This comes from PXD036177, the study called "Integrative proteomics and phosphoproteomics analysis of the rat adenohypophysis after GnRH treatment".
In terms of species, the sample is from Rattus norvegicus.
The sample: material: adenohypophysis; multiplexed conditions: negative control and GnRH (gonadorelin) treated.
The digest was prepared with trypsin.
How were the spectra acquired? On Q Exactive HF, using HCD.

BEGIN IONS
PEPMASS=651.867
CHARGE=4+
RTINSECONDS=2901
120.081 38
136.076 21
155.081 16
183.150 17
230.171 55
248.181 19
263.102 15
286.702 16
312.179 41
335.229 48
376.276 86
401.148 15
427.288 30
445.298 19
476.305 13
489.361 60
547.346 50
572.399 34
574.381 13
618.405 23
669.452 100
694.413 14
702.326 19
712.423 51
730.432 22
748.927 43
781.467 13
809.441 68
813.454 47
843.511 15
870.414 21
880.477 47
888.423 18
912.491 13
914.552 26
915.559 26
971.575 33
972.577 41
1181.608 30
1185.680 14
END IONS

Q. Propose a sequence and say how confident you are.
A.
1) [TMT6plex]-VFAFDAVSK[TMT6plex]PGMDYELK[TMT6plex] [99%]

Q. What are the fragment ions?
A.
- 376.276: y1+
- 809.441: b5+
- 489.361: y2+
- 230.171: cleaved tag
- 712.423: b9++
- 547.346: b3+
- 813.454: y10++
- 880.477: b6+
- 120.081: imm F
- 427.288: internal SK[TMT6plex]-H2O
- 1181.608: y8+
- 618.405: y3+
- 136.076: imm Y
- 445.298: internal SK[TMT6plex]
- 155.081: internal PG
- 263.102: internal FD
- 401.148: internal PGMD
- 694.413: b4+
- 476.305: b2+
- 781.467: y4+
- 912.491: b13++
Likely interfering peptide: [TMT6plex]-NALTTLAGPLTPPVK[TMT6plex], 3+, precursor 651.07. Ions: y3+ 572.399, y4+ 669.452, b5+ 730.432, b6+ 843.511, b7+ 914.552, b8+ 971.575